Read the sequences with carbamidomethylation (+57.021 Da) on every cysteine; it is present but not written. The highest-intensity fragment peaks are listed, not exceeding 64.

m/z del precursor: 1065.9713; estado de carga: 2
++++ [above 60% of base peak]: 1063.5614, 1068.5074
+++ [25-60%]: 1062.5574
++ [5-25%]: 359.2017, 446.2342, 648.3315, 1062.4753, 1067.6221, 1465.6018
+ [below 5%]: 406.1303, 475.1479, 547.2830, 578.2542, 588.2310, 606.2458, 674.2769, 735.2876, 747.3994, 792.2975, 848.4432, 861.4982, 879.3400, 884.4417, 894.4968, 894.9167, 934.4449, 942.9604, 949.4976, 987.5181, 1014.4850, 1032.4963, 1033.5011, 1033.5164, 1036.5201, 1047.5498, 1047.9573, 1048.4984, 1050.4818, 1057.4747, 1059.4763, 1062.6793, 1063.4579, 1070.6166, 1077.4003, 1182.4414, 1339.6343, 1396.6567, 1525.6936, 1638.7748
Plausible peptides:
#1 [+42.0106]-M[+15.9949]ESSIEGSSESTTVTTSPSR [almost certain, 99%]
Formula: C83H139N23O40S | Calculated monoisotopic mass: 2129.9270 Da | Mass error: +0.5 ppm | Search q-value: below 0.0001 | Neutral mass: 2129.928 Da | Order not shown by the fragments: M1-S3, S9-E10, P18-R20
Peak annotations: y3 at 359.2017, b3 at 406.1303, y4 at 446.2342, b4-H2O at 475.1479, y5 at 547.2830, b5-H2O at 588.2310, b5 at 606.2458, y6 at 648.3315, b6 at 735.2876, y7 at 747.3994, b7 at 792.2975, y8 at 848.4432, b8 at 879.3400, y9 at 949.4976, y10 at 1036.5201, prec-NH3²⁺ at 1057.4747, b10-H2O at 1077.4003, b11 at 1182.4414, y13 at 1339.6343, y14 at 1396.6567, b14-H2O at 1465.6018, y15 at 1525.6936, y16 at 1638.7748

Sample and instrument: The biological material was derived from Arabidopsis thaliana. Sample details: extract: IgG bead affinity purification, in-gel tryptic digest. Digestion enzyme: trypsin. MS used: maXis.